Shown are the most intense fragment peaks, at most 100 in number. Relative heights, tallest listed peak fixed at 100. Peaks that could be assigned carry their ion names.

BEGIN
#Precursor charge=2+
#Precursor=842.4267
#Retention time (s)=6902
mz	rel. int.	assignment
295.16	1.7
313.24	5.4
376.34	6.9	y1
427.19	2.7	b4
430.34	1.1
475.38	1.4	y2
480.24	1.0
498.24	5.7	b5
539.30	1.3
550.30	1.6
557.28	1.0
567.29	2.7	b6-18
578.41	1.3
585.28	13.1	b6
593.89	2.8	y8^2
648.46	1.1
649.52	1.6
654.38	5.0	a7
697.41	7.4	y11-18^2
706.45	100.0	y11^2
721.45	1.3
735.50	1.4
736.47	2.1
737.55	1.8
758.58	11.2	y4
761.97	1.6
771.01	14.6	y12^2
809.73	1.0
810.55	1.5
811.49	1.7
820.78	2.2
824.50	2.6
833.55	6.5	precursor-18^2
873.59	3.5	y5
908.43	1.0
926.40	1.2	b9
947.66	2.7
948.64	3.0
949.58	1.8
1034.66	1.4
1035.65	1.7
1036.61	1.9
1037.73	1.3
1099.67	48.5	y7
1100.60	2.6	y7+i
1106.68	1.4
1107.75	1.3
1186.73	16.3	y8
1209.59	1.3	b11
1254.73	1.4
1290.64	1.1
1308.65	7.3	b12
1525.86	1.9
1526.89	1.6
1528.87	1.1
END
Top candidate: (+42.01)-TEPGASPEDPWVK(+229.16)
Match probability: 99%
Modifications: acetylation on the N-terminus and a TMT 6/10/11-plex tag on K13 | Formula: C73[13C]4H115N16[15N]O25 | Error: +2.0 ppm | Backbone bonds with an ion: 9 of 12 | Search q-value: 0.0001 | From protein: Max-like protein X (MLX, Q9UH92) | Location: 2-14 | Protein's organism: Homo sapiens | Neutral mass: 1682.839 Da | Residues the ladder does not order: P3-G4, P7-E8, P10-W11

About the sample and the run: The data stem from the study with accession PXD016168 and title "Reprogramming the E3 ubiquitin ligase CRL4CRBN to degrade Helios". organism=Homo sapiens. The sample: run type: fraction series; strain: Jurkat; material: cells; health: T-cell acute lymphoblastic leukemia cell line; time: 4 hours; tmt channels: vehicle (DMSO) x3, ALV1 1 µM, ALV2 1 µM; fraction: 14. Digestion of the proteins employed trypsin. Fragmentation by CID; spectra measured on Orbitrap Fusion Lumos. Fragment masses are of low resolution, good to about 0.5 m/z.